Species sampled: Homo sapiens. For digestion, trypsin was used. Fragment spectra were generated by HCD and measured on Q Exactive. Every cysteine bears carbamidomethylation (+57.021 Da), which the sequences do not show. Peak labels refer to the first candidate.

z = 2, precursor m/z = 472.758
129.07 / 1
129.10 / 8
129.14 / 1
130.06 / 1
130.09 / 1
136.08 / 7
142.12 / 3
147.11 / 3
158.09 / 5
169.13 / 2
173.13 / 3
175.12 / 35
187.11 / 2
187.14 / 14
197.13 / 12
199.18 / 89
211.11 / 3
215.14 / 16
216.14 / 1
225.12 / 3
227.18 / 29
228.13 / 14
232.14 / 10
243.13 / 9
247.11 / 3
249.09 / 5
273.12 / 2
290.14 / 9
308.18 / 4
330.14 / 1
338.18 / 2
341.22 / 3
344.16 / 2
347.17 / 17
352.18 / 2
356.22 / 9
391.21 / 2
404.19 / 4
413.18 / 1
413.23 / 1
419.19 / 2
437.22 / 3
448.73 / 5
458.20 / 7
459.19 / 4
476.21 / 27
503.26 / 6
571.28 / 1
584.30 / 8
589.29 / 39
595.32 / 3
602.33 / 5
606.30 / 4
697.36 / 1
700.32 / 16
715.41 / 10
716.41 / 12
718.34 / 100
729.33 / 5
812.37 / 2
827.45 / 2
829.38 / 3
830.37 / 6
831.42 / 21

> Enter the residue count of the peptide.
Peptide length = 8 residues.

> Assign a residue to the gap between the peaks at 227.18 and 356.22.
A residue mass of 129.04, that of glutamate (E), matches the observed gap of 129.04.

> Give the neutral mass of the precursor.
943.501 Da, found by subtracting 1.00728 from the m/z and multiplying the difference by 2.

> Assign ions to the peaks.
{"175.12": "y1 +R", "290.14": "y2 +N[+0.9840]", "347.17": "y3 +G", "476.21": "y4 +E", "589.29": "y5 +I", "718.34": "y6 +E", "831.42": "y7 +I", "227.18": "b2 +II", "356.22": "b3 +E", "158.09": "y1-NH3", "273.12": "y2-NH3", "330.14": "y3-NH3", "458.20": "y4-H2O", "459.19": "y4-NH3", "571.28": "y5-H2O", "700.32": "y6-H2O", "199.18": "a2", "215.14": "int. IE-CO", "225.12": "int. IE-H2O", "243.13": "int. IE", "216.14": "int. IE-CO+i"}

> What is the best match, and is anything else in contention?
IIEIEGN[+0.9840]R (prob. 0.99)

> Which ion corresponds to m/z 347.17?
At m/z 347.17: y3, corresponding to the last 3 residues (GNR), charge 1+.

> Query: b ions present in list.
b2 and b3.

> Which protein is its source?
Filensin (BFSP1, Q12934), residues 312 to 319.

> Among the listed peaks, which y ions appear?
y1, y2, y3, y4, y5, y6 and y7.